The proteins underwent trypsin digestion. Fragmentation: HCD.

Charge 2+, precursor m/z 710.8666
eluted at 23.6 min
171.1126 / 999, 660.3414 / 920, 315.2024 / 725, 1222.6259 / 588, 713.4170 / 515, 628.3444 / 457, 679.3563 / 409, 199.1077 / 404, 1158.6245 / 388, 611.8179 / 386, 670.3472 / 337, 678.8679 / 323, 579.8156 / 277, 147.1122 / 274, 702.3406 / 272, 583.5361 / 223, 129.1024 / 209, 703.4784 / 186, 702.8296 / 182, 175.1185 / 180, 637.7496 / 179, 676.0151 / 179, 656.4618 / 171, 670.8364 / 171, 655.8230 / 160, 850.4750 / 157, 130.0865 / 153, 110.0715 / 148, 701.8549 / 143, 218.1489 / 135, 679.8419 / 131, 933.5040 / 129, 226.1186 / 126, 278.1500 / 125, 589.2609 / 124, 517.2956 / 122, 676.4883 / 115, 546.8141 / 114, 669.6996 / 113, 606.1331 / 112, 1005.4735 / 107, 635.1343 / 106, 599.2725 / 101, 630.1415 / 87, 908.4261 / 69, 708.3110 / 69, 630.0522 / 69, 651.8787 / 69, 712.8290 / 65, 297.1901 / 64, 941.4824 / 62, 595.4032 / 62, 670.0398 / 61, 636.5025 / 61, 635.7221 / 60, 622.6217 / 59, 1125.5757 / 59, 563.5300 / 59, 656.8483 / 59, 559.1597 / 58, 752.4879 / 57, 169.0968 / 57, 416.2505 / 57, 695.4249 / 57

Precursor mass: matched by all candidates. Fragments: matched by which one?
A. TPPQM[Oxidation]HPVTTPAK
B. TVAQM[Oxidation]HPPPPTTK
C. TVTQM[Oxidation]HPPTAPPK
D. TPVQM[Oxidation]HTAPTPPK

Chosen: A (TPPQM[Oxidation]HPVTTPAK). For the b and y ions, the match counts are 14 for A, 2 for B, 3 for C and 5 for D.

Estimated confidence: secure, 99%
Assigned peaks: 147.1122 = y1, 218.1489 = y2, 315.2024 = y3, 416.2505 = y4, 517.2956 = y5, 713.4170 = y7, 850.4750 = y8, 1125.5757 = y10, 1222.6259 = y11, 611.8179 = y11^2, 660.3414 = y12^2, 199.1077 = b2, 708.3110 = b6, 1005.4735 = b9, 129.1024 = y1-H2O, 130.0865 = y1-NH3, 297.1901 = y3-H2O, 1158.6245 = y11-CH4SO, 579.8156 = y11-CH4SO^2, 628.3444 = y12-CH4SO^2, 278.1500 = b3-H2O, 941.4824 = b9-CH4SO, 171.1126 = a2, 678.8679 = parent-CH4SO^2, 701.8549 = parent-H2O^2, 702.3406 = parent-NH3^2, 169.0968 = PA internal, 226.1186 = PQ internal, 110.0715 = immonium H